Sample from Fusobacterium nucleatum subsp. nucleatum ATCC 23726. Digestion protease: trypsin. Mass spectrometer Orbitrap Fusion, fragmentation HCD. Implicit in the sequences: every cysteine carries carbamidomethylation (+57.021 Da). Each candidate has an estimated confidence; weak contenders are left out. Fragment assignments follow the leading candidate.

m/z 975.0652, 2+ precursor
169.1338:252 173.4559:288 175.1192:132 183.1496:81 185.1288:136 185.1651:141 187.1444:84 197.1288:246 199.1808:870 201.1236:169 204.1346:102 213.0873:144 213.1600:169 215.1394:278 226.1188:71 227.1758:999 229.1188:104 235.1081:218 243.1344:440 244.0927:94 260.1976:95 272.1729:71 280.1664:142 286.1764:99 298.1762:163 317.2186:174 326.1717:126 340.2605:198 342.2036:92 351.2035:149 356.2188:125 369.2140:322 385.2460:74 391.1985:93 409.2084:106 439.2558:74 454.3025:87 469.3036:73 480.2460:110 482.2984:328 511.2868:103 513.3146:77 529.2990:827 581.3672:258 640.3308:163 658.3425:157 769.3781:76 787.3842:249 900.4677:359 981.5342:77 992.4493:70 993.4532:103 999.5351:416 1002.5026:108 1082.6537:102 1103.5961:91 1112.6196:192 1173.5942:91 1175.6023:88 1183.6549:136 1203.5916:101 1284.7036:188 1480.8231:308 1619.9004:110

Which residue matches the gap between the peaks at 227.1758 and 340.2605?
The interval measures 113.0847 and matches leucine or isoleucine (L/I), residue mass 113.0841.

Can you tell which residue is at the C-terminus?
The residue is lysine (K).

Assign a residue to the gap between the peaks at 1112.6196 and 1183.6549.
The gap is 71.0353, which matches alanine (A), residue mass 71.0371.

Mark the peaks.
204.1346: y(2) +GK, 317.2186: y(3) +L, 529.2990: y(5) +PD, 658.3425: y(6) +E, 787.3842: y(7) +E, 900.4677: y(8) +I, 999.5351: y(9) +V, 1112.6196: y(10) +I, 1183.6549: y(11) +A, 1284.7036: y(12) +T, 1480.8231: y(14) +PV, 227.1758: b(2) +LI, 340.2605: b(3) +I, 469.3036: b(4) +E, 511.2868: y(5)-18, 640.3308: y(6)-18, 769.3781: y(7)-18, 981.5342: y(9)-18, 199.1808: a(2), 169.1338: internal-PV-28, 185.1288: internal-AI, 185.1651: internal-IV-28, 197.1288: internal-PV, 201.1236: internal-VT, 213.0873: internal-PD, 213.1600: internal-IV, 215.1394: internal-IE-28, 229.1188: internal-DL, 243.1344: internal-IE, 280.1664: internal-PVT-18, 286.1764: internal-TAI, 298.1762: internal-PVT, 326.1717: internal-EPV, 342.2036: internal-VIE, 356.2188: internal-IIE, 369.2140: internal-PVTA, 385.2460: internal-VTAI, 439.2558: internal-IEPV, 482.2984: internal-PVTAI, 581.3672: internal-PVTAIV

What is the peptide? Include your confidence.
LIIEPVTAIVIEEPDLGK (prob. 0.99)

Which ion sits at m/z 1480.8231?
The signal at m/z 1480.8231 is annotated y(14): the last 14 residues (PVTAIVIEEPDLGK), charge 1+.

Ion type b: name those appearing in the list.
b2, b3 and b4.